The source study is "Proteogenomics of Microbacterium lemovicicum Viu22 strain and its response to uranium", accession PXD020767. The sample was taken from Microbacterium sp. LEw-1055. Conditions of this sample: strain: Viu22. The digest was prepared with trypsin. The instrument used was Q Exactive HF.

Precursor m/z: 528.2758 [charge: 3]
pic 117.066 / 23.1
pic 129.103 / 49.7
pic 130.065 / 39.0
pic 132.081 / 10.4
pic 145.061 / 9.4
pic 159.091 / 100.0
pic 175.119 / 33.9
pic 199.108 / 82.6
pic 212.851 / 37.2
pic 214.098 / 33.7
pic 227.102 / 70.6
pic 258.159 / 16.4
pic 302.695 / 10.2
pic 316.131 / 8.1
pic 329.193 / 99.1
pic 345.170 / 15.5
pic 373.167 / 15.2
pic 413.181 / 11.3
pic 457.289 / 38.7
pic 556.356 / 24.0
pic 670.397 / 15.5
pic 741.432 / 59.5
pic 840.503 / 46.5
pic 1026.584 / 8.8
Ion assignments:
imm(W)	159.091
y3	329.193
internal-PE-CO	199.108
internal-PE	227.102
y7	741.432
y8	840.503
y4	457.289
y1	175.119
y5	556.356
a2	117.066
y6	670.397
internal-WW-CO	345.170
internal-WW	373.167
internal-PEW	413.181
b2	145.061
y9	1026.584
internal-EW	316.131
Top hit: GSPEWWVANVKPGR (confidence 0.99)
Mods: none | Chemical formula: C73H107N21O19 | Share of listed intensity explained: 77% | Cleavages seen: 9 of 13 | Residues whose order the peaks leave open: G1-S2, P3-W5, P12-G13